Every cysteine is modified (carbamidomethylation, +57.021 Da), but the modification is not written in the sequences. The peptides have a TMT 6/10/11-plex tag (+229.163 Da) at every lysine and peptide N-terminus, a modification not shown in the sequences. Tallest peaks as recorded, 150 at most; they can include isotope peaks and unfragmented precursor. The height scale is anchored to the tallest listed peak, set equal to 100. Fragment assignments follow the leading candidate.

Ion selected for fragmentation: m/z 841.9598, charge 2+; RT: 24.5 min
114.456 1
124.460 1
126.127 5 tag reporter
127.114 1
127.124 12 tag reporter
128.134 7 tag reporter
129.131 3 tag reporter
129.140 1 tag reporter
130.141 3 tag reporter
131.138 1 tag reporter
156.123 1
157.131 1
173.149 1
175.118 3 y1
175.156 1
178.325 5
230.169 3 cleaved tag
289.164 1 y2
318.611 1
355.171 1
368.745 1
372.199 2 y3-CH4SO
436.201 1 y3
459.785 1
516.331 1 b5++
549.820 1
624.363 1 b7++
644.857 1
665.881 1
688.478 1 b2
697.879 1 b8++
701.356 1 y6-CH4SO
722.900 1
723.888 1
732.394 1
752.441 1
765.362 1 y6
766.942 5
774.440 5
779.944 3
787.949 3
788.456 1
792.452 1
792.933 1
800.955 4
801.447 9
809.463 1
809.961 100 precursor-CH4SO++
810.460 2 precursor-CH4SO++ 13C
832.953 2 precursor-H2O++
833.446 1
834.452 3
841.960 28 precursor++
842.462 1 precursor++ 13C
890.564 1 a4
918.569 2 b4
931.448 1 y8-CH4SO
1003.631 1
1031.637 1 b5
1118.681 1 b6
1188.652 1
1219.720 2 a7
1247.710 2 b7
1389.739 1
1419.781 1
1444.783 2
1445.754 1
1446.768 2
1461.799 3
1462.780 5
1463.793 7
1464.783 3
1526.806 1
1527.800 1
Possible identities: {"TKTEISEM(ox)NR": "90%"}
Modified residues: oxidation on M8
Theoretical neutral mass: 1681.9075 Da
Intensity explained: 69%
Cleavages seen: 7 of 9
Protein match: Keratin, type II cytoskeletal 8 (KRT8, P05787)
Taxon: Homo sapiens
Observed mass: 1681.905 Da
Residues whose order the peaks leave open: T1-K2, T3-E4

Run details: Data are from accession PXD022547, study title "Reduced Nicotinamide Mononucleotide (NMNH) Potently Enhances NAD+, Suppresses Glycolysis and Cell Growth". Organism(s): Homo sapiens. The sample: material: cultured cells. Proteins were cut into peptides with trypsin. Instrument used: Orbitrap Fusion Lumos. Fragmentation used: HCD.